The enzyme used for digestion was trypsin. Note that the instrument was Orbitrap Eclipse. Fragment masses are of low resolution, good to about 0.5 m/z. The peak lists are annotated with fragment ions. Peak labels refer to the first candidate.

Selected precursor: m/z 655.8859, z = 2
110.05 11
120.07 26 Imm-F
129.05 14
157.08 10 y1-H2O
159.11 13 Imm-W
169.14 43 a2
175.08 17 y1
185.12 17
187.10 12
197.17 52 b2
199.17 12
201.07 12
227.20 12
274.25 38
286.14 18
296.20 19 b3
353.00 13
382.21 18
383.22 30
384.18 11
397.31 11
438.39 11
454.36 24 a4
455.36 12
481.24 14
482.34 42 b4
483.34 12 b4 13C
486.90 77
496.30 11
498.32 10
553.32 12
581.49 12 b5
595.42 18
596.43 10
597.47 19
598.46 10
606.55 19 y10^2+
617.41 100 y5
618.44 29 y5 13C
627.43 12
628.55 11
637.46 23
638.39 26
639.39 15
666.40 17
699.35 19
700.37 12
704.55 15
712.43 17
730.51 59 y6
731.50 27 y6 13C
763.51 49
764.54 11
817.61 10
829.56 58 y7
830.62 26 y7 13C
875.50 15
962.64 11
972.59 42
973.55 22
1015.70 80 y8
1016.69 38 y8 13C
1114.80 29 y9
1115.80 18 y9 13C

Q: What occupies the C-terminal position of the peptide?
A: R (arginine).

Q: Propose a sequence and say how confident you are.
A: VPVWVLPFPTR
Conf.: secure, 99%

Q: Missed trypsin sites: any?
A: There are none.

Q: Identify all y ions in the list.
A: y1, y5, y6, y7, y8, y9 and y10.

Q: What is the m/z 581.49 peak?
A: Ion: b5. m/z: 581.49. Corresponds to the first 5 residues (VPVWV), charge 1+.

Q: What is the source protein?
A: Uncharacterized protein (TGME49_232080, S8GK56), residues 5026 to 5036.